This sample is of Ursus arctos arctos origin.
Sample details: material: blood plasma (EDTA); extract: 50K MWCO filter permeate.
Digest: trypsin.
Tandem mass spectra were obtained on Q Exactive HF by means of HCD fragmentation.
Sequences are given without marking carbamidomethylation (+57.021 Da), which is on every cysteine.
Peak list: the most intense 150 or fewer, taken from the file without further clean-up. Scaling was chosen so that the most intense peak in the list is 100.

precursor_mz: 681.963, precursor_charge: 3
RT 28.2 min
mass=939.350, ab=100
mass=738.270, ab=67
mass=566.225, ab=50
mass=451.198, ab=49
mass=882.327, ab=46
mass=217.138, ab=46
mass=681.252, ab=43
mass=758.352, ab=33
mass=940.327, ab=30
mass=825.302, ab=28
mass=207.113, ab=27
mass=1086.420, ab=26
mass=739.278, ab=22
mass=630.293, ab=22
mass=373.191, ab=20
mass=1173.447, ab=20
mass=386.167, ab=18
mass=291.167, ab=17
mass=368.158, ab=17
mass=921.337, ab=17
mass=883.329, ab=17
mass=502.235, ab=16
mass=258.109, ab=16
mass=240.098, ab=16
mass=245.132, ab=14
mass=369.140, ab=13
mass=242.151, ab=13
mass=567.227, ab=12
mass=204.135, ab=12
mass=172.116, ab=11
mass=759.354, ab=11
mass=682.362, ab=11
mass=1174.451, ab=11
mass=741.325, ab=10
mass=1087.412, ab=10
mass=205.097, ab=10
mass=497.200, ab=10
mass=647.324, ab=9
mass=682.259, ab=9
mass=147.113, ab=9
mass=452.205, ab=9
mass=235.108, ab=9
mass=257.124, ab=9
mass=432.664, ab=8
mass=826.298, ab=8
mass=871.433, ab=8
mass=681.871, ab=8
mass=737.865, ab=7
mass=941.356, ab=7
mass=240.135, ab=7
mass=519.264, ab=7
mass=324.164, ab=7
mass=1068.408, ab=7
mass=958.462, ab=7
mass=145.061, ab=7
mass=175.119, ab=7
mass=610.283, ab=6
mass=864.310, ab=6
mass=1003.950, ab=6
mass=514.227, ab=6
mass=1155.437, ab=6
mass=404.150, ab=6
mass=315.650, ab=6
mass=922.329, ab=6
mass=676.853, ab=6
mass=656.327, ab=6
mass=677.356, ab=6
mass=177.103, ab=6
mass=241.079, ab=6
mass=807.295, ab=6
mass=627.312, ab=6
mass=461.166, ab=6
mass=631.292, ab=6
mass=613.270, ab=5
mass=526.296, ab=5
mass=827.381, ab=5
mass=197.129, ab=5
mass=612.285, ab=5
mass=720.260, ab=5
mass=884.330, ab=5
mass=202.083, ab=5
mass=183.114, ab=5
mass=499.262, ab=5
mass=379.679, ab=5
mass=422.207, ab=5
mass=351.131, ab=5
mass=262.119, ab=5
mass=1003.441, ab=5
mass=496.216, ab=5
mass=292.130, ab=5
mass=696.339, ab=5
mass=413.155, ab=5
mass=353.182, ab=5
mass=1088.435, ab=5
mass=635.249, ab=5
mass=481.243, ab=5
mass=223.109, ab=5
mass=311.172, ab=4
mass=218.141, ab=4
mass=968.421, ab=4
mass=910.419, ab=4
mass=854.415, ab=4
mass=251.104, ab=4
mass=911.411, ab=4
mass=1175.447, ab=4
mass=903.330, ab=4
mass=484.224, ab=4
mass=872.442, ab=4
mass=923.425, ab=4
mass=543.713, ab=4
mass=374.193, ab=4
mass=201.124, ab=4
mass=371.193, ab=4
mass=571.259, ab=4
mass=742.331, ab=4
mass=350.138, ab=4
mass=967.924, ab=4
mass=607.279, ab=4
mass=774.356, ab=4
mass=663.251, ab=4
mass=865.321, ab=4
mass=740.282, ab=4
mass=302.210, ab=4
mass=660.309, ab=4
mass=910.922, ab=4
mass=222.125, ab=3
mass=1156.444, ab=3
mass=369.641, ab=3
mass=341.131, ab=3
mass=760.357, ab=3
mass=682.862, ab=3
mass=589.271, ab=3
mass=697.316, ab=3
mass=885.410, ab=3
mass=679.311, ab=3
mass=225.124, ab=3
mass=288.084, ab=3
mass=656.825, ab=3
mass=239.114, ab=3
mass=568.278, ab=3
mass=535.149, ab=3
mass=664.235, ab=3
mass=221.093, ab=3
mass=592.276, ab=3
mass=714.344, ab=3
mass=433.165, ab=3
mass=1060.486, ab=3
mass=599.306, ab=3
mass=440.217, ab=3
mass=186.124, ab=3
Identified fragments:
  939.350 y_10
  738.270 y_7
  566.225 y_5
  451.198 y_4
  882.327 y_9
  217.138 a_2
  758.352 b_6
  825.302 y_8
  207.113 int(SF-CO)
  1086.420 y_11
  739.278 y_7 isotope
  630.293 b_5
  373.191 b_3
  1173.447 y_12
  386.167 int(QEQ)
  291.167 y_3
  368.158 int(QEQ-H2O)
  921.337 y_10-H2O
  883.329 y_9 isotope
  502.235 b_4
  258.109 int(QE)
  240.098 int(QE-H2O)
  245.132 b_2
  242.151 int(LQ)
  567.227 y_5 isotope
  204.135 y_2
  759.354 b_6 isotope
  1174.451 y_12 isotope
  741.325 b_6-NH3
  205.097 int(FG)
  147.113 y_1
  452.205 y_4 isotope
  235.108 int(SF)
  257.124 int(QQ)
  432.664 y_9-H2O(2+)
  826.298 y_8 isotope
  871.433 b_7
  1068.408 y_11-H2O
  958.462 b_8
  145.061 int(GS)
  864.310 y_9-H2O
  514.227 int(QEQQ)
  1155.437 y_12-H2O
  404.150 y_8-H2O(2+)
  922.329 y_10-NH3
  177.103 int(FG-CO)
  807.295 y_8-H2O
  631.292 b_5 isotope
  613.270 b_5-NH3
  612.285 b_5-H2O
  720.260 y_7-H2O
  884.330 y_9 2nd isotope
  202.083 int(GGS)
  183.114 int(LS-H2O)
  262.119 int(FGG)
  292.130 int(SFG)
  413.155 y_8(2+)
  353.182 int(LQE-H2O)
  218.141 a_2 isotope
  854.415 b_7-NH3
  1175.447 y_12 2nd isotope
  484.224 b_4-H2O
  872.442 b_7 isotope
  543.713 y_11(2+)
  374.193 b_3 isotope
  201.124 int(LS)
  371.193 int(LQE)
  742.331 b_6-NH3 isotope
  865.321 y_9-H2O isotope
  740.282 y_7 2nd isotope
  1156.444 y_12-H2O isotope
  341.131 y_6(2+)
  760.357 b_6 2nd isotope
  288.084 int(GN[Deamidated]D)
  433.165 y_9-H2O(2+) isotope
  186.124 y_2-H2O
Plausible peptides: {"MLQEQQLSFGGSGN[Deamidated]DCSGK": "firm, 98%"}
Modifications: deamidation on N14; Elemental formula: C82H130N24O33S2; Matched intensity: 70%; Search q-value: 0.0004; Observed mass: 2042.867 Da